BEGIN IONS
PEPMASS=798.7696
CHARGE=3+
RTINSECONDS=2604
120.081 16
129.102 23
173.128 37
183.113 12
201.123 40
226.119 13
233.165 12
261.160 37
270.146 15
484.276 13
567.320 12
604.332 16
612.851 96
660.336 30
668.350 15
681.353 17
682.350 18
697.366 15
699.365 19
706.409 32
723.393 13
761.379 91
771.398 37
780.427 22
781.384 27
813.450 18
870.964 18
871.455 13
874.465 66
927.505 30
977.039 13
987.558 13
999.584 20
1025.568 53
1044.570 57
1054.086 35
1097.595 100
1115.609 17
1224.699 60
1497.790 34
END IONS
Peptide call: VTSGPVLDKPGDLAGLLTNLEER (99%)
Modified residues: none
Elemental formula: C104H176N28O36
Calculated monoisotopic mass: 2393.2802 Da
Error: +2.8 ppm
Share of listed intensity explained: 55%
Measured neutral mass: 2393.287 Da
Ion assignments: 660.336 y5; 761.379 y6; 874.465 y7; 987.558 y8; 1044.570 y9; 1115.609 y10; 1497.790 y14; 813.450 y15++; 870.964 y16++; 927.505 y17++; 977.039 y18++; 1025.568 y19++; 1054.086 y20++; 1097.595 y21++; 201.123 b2; 183.113 b2-H2O; 270.146 b3-H2O; 173.128 a2

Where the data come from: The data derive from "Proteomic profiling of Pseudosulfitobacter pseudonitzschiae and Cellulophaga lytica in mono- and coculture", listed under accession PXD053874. Organisms in this study: Cellulophaga lytica and Pseudosulfitobacter pseudonitzschiae. Conditions of this sample: material: cells from agar colonies; medium: RMAR agar (1.2% agar). Protease: trypsin. Instrument = Orbitrap Exploris 480; fragmentation = HCD.